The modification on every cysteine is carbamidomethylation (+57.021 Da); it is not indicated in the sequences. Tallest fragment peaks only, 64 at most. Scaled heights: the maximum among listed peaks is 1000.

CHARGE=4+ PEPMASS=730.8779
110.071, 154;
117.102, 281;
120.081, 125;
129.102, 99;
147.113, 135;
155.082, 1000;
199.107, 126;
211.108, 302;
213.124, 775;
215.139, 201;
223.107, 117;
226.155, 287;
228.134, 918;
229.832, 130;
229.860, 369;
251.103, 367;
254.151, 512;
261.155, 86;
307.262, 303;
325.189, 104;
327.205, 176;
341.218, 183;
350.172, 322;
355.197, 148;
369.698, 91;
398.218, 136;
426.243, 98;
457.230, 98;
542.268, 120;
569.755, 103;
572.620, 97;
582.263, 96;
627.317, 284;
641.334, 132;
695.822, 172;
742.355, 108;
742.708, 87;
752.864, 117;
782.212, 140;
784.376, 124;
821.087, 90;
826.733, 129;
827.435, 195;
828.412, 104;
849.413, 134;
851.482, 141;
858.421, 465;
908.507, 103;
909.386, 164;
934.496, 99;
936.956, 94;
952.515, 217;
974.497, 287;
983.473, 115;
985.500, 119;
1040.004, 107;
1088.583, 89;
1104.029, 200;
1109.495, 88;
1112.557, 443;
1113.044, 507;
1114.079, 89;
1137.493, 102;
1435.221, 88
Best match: VQLTPGVPYSHTAHDVELFTVTQHNK as its M+2 isotope, 0.90
PTMs: none | Molecular formula: C131H200N36O40 | Bond coverage: 9 of 25 | Taxon: Ixodes ricinus | Order not shown by the fragments: V1-Q2, T4-V7, P8-L18, T20-V21, T22-Q23
Labelled peaks: y1 = 147.11 | y2 = 261.16 | y3 = 398.22 | y5 = 627.32 | y7 = 827.44 | y8 = 974.50 | y19^2 = 1112.56 | b2 = 228.13 | b3 = 341.22 | y1-H2O = 129.10 | y19-NH3^2 = 1104.03 | b2-NH3 = 211.11 | internal-PGV = 254.15 | internal-TPGV = 355.20 | internal-DVEL = 457.23 | imm. H = 110.07 | imm. F = 120.08

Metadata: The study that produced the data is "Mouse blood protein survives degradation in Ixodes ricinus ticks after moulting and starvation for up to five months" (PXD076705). The sample comes from Ixodes ricinus. Digestion: trypsin. The fragmentation method was HCD, and the measurements were made on Q Exactive HF.